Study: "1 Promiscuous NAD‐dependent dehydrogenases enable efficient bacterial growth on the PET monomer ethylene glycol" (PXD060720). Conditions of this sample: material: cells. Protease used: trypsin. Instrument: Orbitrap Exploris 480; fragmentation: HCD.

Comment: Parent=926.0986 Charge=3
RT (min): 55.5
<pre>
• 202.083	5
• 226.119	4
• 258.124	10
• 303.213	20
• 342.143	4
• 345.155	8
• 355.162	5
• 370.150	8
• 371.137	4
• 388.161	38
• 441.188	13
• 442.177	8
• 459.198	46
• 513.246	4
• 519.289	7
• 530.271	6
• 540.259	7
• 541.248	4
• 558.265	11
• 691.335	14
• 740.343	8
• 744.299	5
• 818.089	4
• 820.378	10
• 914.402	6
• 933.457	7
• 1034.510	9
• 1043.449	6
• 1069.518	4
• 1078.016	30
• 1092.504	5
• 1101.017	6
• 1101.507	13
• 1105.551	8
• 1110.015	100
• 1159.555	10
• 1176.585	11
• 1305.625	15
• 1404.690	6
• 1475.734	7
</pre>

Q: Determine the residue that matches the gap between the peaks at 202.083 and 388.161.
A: The observed gap, 186.078, agrees with the residue mass of tryptophan (W), 186.079.

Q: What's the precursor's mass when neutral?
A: 2775.274 Da [(m/z − 1.00728) × 3].

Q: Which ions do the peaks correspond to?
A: 202.083 (b2), 226.119 (int PQ), 258.124 (int WA), 303.213 (y2), 345.155 (int SWA), 355.162 (int PQE), 370.150 (b3-18), 371.137 (b3-17), 388.161 (b3), 441.188 (b4-18), 459.198 (b4), 519.289 (y4), 530.271 (a5), 540.259 (b5-18), 558.265 (b5), 691.335 (y6), 744.299 (int PQEM[Oxidation]NQ), 820.378 (y7), 933.457 (y8), 1034.510 (y9), 1078.016 (y20-64(2+)), 1101.017 (y20-18(2+)), 1101.507 (y20-17(2+)), 1105.551 (y10), 1110.015 (y20(2+)), 1159.555 (y21(2+)), 1176.585 (y11), 1305.625 (y12), 1404.690 (y13), 1475.734 (y14)

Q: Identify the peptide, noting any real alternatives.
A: NSWAVPQEM[Oxidation]NQAVEAATLEGDTDKR
Probability: 99%

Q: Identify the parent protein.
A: Extracellular solute-binding protein, family 5 (Pden_1248, A1B1F9), residues 460 to 484.

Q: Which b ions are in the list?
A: b2, b3, b4 and b5.